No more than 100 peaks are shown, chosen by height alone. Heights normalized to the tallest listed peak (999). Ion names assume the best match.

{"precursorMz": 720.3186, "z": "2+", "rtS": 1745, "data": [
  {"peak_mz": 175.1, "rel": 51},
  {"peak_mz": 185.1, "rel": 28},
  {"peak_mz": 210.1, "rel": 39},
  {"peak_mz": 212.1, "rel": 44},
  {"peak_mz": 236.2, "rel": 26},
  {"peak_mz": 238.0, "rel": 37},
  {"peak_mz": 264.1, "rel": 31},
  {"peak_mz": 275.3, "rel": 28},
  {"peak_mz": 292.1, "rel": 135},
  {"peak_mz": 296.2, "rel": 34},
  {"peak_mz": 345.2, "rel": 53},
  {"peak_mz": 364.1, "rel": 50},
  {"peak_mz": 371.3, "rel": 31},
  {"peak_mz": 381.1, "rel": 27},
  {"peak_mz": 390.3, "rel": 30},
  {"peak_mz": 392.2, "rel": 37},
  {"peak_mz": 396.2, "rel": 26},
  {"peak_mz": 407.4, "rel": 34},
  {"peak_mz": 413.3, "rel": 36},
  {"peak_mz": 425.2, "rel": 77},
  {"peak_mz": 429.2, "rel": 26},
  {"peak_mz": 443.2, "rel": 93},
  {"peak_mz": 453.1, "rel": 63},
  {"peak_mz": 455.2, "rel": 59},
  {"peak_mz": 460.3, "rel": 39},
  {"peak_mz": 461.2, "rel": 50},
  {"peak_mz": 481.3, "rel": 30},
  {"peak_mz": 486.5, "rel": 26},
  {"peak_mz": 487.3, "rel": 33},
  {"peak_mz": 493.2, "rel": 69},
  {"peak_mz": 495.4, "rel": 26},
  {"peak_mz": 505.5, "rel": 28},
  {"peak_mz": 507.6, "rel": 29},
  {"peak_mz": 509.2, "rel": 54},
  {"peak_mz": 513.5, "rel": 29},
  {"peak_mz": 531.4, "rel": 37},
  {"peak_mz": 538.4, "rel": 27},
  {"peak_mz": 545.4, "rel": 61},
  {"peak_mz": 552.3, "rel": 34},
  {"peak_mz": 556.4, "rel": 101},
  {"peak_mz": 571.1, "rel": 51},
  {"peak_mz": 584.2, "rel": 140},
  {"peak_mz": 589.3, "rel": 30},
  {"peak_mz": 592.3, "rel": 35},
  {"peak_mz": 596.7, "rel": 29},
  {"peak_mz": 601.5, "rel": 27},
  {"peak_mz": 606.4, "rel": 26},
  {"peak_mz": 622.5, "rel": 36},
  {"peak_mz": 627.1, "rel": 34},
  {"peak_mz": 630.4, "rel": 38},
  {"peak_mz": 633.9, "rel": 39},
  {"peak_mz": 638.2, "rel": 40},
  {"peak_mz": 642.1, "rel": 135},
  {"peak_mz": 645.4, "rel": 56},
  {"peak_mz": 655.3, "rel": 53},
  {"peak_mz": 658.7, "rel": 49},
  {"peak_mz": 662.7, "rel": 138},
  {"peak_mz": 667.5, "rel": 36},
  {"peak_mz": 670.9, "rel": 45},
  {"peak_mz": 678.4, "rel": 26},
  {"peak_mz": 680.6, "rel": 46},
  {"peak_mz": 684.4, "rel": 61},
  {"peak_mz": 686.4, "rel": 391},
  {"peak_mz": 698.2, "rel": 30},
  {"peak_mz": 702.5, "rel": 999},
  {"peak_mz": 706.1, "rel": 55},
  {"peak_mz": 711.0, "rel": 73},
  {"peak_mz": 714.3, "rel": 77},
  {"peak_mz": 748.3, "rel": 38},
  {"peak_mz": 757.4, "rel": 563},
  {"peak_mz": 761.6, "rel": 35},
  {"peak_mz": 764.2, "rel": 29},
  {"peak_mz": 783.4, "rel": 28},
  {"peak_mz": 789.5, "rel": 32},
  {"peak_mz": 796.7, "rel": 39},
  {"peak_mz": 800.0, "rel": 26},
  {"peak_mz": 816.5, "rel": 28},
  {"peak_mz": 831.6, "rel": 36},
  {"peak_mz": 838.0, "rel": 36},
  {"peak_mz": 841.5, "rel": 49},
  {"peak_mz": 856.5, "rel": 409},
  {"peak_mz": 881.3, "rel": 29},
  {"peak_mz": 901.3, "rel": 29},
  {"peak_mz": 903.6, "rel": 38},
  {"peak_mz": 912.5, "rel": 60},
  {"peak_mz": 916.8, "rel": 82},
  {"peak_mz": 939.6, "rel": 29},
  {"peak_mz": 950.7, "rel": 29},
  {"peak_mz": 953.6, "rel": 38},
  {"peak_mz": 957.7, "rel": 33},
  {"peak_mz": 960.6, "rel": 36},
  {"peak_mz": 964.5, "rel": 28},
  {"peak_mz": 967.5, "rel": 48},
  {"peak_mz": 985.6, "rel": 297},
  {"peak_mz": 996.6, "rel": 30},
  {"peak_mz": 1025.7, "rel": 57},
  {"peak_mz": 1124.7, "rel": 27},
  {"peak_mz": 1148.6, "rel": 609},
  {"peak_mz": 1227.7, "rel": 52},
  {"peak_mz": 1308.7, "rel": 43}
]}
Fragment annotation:
| m/z | ion |
|---|---|
| 175.1 | y1 +R |
| 345.2 | y3 +VA |
| 460.3 | y4 +D |
| 589.3 | y5 +E |
| 686.4 | y6 +P |
| 757.4 | y7 +A |
| 856.5 | y8 +V |
| 985.6 | y9 +E |
| 1148.6 | y10 +Y |
| 1308.7 | y11 +C(cam) |
| 292.1 | b2 +MC(cam) |
| 455.2 | b3 +Y |
| 584.2 | b4 +E |
| 443.2 | y4-17 |
| 967.5 | y9-18 |
| 264.1 | a2 |
| 556.4 | a4 |
| 655.3 | a5 |
Sequence: MC(cam)YEVAPEDVAR
ID confidence: confident
Modifications: carbamidomethylation on C2
Formula: C60H94N16O21S2
Theoretical neutral mass: 1438.6221 Da
Precursor mass error: +0.4 ppm
Matched intensity: 42%
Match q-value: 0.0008
Observed mass: 1438.623 Da
Residues whose order the peaks leave open: V10-A11

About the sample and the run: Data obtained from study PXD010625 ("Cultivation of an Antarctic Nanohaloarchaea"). The sample: run type: fraction series; organism: Candidatus Nanohaloarchaeum antarcticus with Halorubrum lacusprofundi (enrichment co-culture); material: cells (whole cell protein extract); extract: SDS-PAGE gel slice, in-gel trypsin digest; fraction: gel slice 175-315 kDa. The peptides come from proteins digested with trypsin. The instrument used was Orbitrap Fusion Lumos. MS2 resolution: low (0.5 m/z tolerance).